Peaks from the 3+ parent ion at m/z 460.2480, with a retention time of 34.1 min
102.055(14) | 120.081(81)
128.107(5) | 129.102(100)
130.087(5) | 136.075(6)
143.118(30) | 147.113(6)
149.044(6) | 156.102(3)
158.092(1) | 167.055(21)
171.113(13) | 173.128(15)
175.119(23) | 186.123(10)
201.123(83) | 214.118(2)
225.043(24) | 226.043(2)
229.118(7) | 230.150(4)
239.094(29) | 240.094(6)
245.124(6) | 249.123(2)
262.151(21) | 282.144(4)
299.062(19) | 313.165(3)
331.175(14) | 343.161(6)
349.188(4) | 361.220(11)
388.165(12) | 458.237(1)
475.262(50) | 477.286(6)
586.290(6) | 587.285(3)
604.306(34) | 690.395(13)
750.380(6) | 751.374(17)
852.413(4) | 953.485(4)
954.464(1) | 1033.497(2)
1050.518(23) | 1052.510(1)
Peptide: VTKPTTFENVSR
Confidence in the match: 0.99
Lower-ranked matches: none found
Mods: none; Precursor neutral mass: 1377.722 Da; Specificity: one end was not made by the enzyme; Order not fixed by the main ion series: V1-T2, P4-T5
Annotation:
175.119	y1
262.151	y2
361.220	y3
475.262	y4
604.306	y5
751.374	y6
852.413	y7
1050.518	y9
201.123	b2
158.092	y1-NH3
245.124	y2-NH3
458.237	y4-NH3
586.290	y5-H2O
1033.497	y9-NH3
173.128	a2
186.123	int. NV-CO
214.118	int. NV
230.150	int. TK
249.123	int. TF
343.161	int. ENV
102.055	imm E
120.081	imm F

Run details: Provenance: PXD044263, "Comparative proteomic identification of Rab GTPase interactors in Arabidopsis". Sample origin: Arabidopsis thaliana. Digestion: trypsin. Instrument for these spectra: Q Exactive.